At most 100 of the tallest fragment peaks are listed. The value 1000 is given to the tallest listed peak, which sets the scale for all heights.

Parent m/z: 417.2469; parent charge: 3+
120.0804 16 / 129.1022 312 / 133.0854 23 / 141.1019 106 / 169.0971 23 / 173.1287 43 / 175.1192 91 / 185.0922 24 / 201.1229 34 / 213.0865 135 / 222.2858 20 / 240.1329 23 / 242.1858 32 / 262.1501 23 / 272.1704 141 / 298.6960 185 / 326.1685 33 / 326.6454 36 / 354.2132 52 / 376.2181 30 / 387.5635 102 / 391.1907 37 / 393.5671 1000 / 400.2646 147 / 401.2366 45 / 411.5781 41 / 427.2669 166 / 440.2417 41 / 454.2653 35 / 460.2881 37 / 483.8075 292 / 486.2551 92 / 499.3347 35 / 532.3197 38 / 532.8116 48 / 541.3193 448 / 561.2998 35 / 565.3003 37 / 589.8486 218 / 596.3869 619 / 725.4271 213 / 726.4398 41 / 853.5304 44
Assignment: APDLKEPVKPR
Match confidence: 0.99
Elemental formula: C56H96N16O16; Calculated monoisotopic mass: 1248.7190 Da; Mass error: -0.1 ppm; Intensity explained: 82%; Cleavages seen: 10 of 10; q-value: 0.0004
Identified fragments:
m/z 175.1192: y1
m/z 272.1704: y2
m/z 400.2646: y3
m/z 499.3347: y4
m/z 596.3869: y5
m/z 298.6960: y5++
m/z 725.4271: y6
m/z 853.5304: y7
m/z 427.2669: y7++
m/z 483.8075: y8++
m/z 541.3193: y9++
m/z 589.8486: y10++
m/z 393.5671: y10+++
m/z 169.0971: b2
m/z 354.2132: y6-H2O++
m/z 532.3197: y9-H2O++
m/z 532.8116: y9-NH3++
m/z 141.1019: a2
m/z 411.5781: precursor-NH3+++
m/z 185.0922: internal PD-CO
m/z 213.0865: internal PD
m/z 242.1858: internal LK
m/z 326.1685: internal PDL
m/z 454.2653: internal PDLK
m/z 486.2551: internal DLKE

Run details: Peptides were generated by digestion with trypsin. How were the spectra acquired? On Q Exactive, using HCD.